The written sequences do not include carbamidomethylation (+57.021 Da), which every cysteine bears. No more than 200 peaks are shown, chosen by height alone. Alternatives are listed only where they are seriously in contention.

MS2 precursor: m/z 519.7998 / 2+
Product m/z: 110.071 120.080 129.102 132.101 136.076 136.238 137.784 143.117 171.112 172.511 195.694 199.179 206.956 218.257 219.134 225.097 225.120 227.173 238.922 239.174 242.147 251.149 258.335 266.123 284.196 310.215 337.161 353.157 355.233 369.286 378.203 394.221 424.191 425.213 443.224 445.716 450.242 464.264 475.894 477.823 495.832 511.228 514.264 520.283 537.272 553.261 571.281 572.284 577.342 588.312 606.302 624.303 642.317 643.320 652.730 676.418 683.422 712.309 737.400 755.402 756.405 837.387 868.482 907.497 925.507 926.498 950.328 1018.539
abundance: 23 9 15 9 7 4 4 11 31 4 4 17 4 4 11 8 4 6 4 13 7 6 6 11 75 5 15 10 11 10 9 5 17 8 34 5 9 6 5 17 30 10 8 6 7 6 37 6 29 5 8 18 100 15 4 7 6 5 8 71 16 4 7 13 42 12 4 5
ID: LGLLAGAHSSL
Match confidence: confident, 99%
Formula: C46H79N13O14 | Calculated monoisotopic mass: 1037.5869 Da | Error: -1.8 ppm | Share of listed intensity explained: 66% | Protein's organism: Homo sapiens | Neutral mass: 1037.585 Da
Labelled peaks: imm(H) at 110.071; y1 at 132.101; a2 at 143.117; b2 at 171.112; LL-CO internal at 199.179; y2 at 219.134; HS internal at 225.097; LL internal at 227.173; LAG internal at 242.147; GAH internal at 266.123; b3 at 284.196; AGAH internal at 337.161; GAHS internal at 353.157; GLLA internal at 355.233; y8++ at 378.203; y4-H2O at 425.213; y4 at 443.224; y5 at 514.264; y6 at 571.281; y6 13C at 572.284; y7-H2O at 624.303; y7 at 642.317; y7 13C at 643.320; y8 at 755.402; y8 13C at 756.405; y9 at 868.482; b10 at 907.497; y10 at 925.507

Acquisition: This sample is of Homo sapiens origin. Fragmentation | HCD.